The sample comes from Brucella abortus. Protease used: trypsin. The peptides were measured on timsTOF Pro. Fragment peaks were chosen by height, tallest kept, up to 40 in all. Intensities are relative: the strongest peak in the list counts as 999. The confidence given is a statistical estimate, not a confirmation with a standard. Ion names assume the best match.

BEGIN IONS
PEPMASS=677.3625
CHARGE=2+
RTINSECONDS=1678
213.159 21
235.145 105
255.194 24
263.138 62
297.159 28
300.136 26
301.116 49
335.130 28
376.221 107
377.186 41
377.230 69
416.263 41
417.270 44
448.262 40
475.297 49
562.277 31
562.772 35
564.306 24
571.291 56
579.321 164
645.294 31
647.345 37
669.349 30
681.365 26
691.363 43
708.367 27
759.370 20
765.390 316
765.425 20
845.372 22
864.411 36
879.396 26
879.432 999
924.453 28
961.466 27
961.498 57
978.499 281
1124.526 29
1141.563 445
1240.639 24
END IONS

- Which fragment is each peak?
  m/z 416.263: y4
m/z 579.321: y5
m/z 708.367: y6
m/z 765.390: y7
m/z 879.432: y8
m/z 978.499: y9
m/z 1141.563: y10
m/z 571.291: y10²⁺
m/z 1240.639: y11
m/z 213.159: b2
m/z 376.221: b3
m/z 475.297: b4
m/z 961.466: y9-NH3
m/z 1124.526: y10-NH3
m/z 562.277: y10-H2O²⁺
m/z 562.772: y10-NH3²⁺
m/z 235.145: int(VY-CO)
m/z 263.138: int(VY)
m/z 301.116: int(NGE)

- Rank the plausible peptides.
  IVYVNGEYVAAR
Posterior probability: 99%

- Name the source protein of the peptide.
  Probable branched-chain-amino-acid aminotransferase (BruAb2_0299, Q579F2), residues 12 to 23.

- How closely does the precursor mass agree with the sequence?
  Calculated m/z: 677.3617; error: +1.2 ppm.

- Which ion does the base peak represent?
  The peak at m/z 879.432 is the ion y8, which here means the last 8 residues (NGEYVAAR), charge 1+.

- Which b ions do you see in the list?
  b2, b3 and b4.